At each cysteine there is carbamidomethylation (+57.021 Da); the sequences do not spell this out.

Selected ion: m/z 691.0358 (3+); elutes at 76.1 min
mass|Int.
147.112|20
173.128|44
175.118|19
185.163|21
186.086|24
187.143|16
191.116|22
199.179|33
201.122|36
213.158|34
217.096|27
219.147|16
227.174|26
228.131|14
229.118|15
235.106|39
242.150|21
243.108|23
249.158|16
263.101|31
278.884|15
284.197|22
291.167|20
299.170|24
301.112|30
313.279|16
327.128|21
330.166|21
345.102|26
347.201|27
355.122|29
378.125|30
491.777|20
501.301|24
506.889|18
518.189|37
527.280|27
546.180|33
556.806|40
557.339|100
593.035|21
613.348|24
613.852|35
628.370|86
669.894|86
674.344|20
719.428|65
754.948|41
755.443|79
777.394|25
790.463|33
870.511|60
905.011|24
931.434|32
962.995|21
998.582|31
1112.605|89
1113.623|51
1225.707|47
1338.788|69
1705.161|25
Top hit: FDDNAAVLLNQNKAPIATR
Estimated probability: 99%
Calculated mass: 2070.0858 Da; Mass error: -0.1 ppm; Bond coverage: 14 of 18
Peaks accounted for:
- 175.12: y1
- 347.20: y3
- 557.34: y5
- 628.37: y6
- 870.51: y8
- 998.58: y9
- 1112.61: y10
- 556.81: y10 2+
- 1225.71: y11
- 613.35: y11 2+
- 1338.79: y12
- 669.89: y12 2+
- 719.43: y13 2+
- 754.95: y14 2+
- 790.46: y15 2+
- 905.01: y17 2+
- 263.10: b2
- 378.13: b3
- 546.18: b5-NH3
- 235.11: a2
- 185.16: VL-CO internal
- 186.09: NA internal
- 199.18: LL-CO internal
- 213.16: VL internal
- 227.17: LL internal
- 228.13: LN internal
- 242.15: AAV internal
- 243.11: NQ internal
- 284.20: AVL internal
- 301.11: DNA internal
- 345.10: DDN internal
- 613.85: y11 2+ iso1

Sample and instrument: Recorded for this sample: organism: bacterioplankton community (unclassified bacteria); material: seawater, 0.2-3 µm filter fraction (free-living bacteria); setting: coastal North Sea, 1 m depth, spring phytoplankton bloom; time: sampling day 7; time of day: 9 pm (late); fraction: gel slice 19. Digestion was done with trypsin. Precursors were fragmented using HCD; instrument: Q Exactive.